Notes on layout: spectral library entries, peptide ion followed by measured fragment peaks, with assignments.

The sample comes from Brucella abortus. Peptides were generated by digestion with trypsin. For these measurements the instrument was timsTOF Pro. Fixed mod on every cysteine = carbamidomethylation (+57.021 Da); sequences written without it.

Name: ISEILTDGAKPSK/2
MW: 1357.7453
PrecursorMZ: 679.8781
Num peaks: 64
286.10 4
302.17 4 a3
303.18 4
311.15 5
312.15 39 b3-H2O
313.18 5 y3-H2O
316.15 4
329.16 6
330.17 18 b3
331.20 16 y3
380.73 7
413.18 5
413.54 4
415.26 15 a4
425.24 8 b4-H2O
441.29 4 y4-H2O
443.25 33 b4
450.25 11
455.27 4
458.76 6 y9++
459.29 5 y4
474.22 7
483.24 5
510.22 5
511.31 5
515.31 10 y10++
515.79 5
522.80 8
526.29 5
529.34 5
531.32 11
544.27 4
557.33 6
570.81 4
586.81 6
587.35 48 y6
595.31 4
595.82 6
597.32 7
634.84 5
656.28 4
659.32 4
662.35 5
671.32 4
684.36 11 y7-H2O
702.39 10 y7
703.39 12
737.35 4
754.39 5
756.40 3
758.45 4
760.46 4
787.43 9
788.37 5
803.43 59 y8
803.46 9
847.58 3
901.48 4
916.51 57 y9
918.50 5
1030.59 5
1158.64 19 y11
1245.67 28 y12
1357.75 100
Estimated confidence: 99%